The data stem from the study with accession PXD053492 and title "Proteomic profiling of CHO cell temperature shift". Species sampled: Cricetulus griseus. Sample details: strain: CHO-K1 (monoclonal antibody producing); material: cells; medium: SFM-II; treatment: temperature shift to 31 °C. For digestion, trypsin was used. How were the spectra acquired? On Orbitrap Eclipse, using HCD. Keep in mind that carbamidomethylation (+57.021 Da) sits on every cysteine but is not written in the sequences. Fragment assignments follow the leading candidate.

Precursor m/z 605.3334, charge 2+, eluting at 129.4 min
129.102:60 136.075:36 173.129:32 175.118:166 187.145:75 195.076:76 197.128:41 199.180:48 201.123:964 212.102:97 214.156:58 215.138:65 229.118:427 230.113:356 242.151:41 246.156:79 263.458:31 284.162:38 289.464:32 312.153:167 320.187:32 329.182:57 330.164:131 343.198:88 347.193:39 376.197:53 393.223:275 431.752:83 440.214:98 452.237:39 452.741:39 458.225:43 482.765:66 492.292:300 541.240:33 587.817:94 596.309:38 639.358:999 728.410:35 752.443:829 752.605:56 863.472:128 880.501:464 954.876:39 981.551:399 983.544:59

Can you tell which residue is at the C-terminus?
Arginine (R)

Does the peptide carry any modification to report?
No, none to report.

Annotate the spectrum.
175.12 -> y1+, 246.16 -> y2+, 393.22 -> y3+, 492.29 -> y4+, 639.36 -> y5+, 320.19 -> y5++, 752.44 -> y6+, 880.50 -> y7+, 981.55 -> y8+, 229.12 -> b2+, 330.16 -> b3+, 458.23 -> b4+, 376.20 -> y3-NH3+, 863.47 -> y7-NH3+, 482.77 -> y8-NH3++, 312.15 -> b3-H2O+, 440.21 -> b4-H2O+, 201.12 -> a2+, 187.15 -> LT-CO internal, 197.13 -> LT-H2O internal, 212.10 -> TQ-H2O internal, 214.16 -> QL-CO internal, 215.14 -> LT internal, 230.11 -> TQ internal, 242.15 -> QL internal, 343.20 -> LTQ internal

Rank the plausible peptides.
DLTQLFVFAR [99%]

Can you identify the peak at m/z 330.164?
m/z 330.164: b3+, the first 3 residues (DLT), charge 1+.